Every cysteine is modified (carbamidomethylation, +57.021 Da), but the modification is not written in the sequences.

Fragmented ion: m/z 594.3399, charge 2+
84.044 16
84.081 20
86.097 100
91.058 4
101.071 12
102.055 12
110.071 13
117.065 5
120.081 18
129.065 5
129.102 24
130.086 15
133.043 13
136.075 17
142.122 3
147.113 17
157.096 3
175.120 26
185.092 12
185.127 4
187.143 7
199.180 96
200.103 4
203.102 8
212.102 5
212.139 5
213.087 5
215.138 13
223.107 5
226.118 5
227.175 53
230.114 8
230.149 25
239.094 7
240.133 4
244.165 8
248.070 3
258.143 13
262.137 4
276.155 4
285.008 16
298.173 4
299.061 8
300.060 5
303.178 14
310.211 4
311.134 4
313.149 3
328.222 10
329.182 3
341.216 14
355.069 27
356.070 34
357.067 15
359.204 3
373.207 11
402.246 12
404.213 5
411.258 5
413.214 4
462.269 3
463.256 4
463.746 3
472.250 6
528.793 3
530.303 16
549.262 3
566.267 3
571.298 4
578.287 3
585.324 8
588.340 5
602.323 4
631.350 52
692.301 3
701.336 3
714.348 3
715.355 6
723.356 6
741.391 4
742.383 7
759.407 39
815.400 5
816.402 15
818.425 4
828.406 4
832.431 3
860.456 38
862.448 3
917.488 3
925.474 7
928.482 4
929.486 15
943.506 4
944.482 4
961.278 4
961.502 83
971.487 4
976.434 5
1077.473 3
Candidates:
- LLTTQTQVQR (secure, 99%)
Molecular formula: C50H90N16O17
Calculated monoisotopic mass: 1186.6670 Da
Matched intensity: 54%
Backbone bonds with an ion: 8 of 9
Protein: Cysteine-rich secretory protein 3 (CRISP3, P54108)
Observed mass: 1186.665 Da
Peptide ends: one end was not made by the enzyme
Marked peaks:
84.044 imm(Q-NH3)
86.097 imm(L/I)
101.071 imm(Q)
175.120 y1
185.092 internal TT-H2O
187.143 internal LT-CO
199.180 a2
203.102 internal TT
212.102 internal TQ-H2O
215.138 internal LT
227.175 b2
230.114 internal TQ
303.178 y2
310.211 b3-H2O
328.222 b3
329.182 internal TQV
402.246 y3
411.258 b4-H2O
472.250 y8-H2O 2+
528.793 y9-H2O 2+
530.303 y4
631.350 y5
741.391 y6-H2O
742.383 y6-NH3
759.407 y6
860.456 y7
944.482 y8-NH3
961.502 y8

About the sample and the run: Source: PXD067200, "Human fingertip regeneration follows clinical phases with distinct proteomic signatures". The biological material was derived from Homo sapiens. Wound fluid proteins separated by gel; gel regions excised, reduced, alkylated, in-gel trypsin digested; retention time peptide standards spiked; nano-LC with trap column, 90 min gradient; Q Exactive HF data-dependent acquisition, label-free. Recorded for this sample: material: wound fluid; clinical group: fingertip amputation wound; treatment: silicone finger cap. Digest: trypsin. Spectra were acquired on Q Exactive HF.